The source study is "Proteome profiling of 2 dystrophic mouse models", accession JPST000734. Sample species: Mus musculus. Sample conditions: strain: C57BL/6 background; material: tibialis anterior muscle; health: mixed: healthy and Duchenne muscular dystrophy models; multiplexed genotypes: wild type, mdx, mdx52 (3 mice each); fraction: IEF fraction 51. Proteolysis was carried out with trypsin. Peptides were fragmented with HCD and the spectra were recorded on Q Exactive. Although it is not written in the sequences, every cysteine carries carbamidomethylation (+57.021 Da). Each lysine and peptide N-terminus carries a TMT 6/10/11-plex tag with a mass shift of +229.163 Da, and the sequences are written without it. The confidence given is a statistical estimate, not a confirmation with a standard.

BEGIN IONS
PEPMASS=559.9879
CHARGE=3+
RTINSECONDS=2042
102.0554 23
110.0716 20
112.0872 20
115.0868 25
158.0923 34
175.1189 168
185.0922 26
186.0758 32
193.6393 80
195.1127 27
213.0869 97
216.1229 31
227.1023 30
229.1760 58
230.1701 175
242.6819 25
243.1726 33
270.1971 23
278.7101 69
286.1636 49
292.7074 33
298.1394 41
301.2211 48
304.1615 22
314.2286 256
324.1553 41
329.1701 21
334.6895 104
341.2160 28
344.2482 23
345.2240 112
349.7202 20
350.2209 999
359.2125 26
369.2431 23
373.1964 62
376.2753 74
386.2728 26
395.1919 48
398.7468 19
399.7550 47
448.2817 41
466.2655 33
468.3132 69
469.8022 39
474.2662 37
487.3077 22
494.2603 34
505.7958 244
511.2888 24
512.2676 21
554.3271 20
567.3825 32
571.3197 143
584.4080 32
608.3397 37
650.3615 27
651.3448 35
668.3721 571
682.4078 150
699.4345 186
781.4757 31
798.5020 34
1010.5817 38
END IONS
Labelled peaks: 175.1189 y1 +R | 345.2240 y3 +AV | 474.2662 y4 +E | 571.3197 y5 +P | 286.1636 y5++ | 668.3721 y6 +P | 334.6895 y6++ | 386.2728 b1 +R | 193.6393 b1++ | 243.1726 b2++ +V | 584.4080 b3 +V | 292.7074 b3++ | 699.4345 b4 +D | 350.2209 b4++ | 798.5020 b5 +V | 399.7550 b5++ | 448.2817 b6++ +P | 1010.5817 b7 +D | 505.7958 b7++ | 554.3271 b8++ +P | 158.0923 y1-NH3 | 650.3615 y6-H2O | 651.3448 y6-NH3 | 468.3132 b2-NH3 | 567.3825 b3-NH3 | 682.4078 b4-NH3 | 341.2160 b4-H2O++ | 781.4757 b5-NH3 | 185.0922 PD-CO internal | 195.1127 PP internal | 213.0869 PD internal | 227.1023 PE internal | 298.1394 PEA internal | 324.1553 PPE internal | 395.1919 PPEA internal | 494.2603 PPEAV internal | 102.0554 E immonium | 112.0872 R-NH3 immonium | 230.1701 tag ion
Sequence: RVVDVPDPPEAVR (prob. 99%)
Monoisotopic mass: 1676.9413 Da
Error: +0.4 ppm
Intensity explained: 79%
Cleavages seen: 11 of 12
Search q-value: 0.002
Protein match: Myosin-binding protein C, fast-type (Mybpc2, Q5XKE0)
Location: 629-641
Measured neutral mass: 1676.942 Da
Termini: one end was not made by the enzyme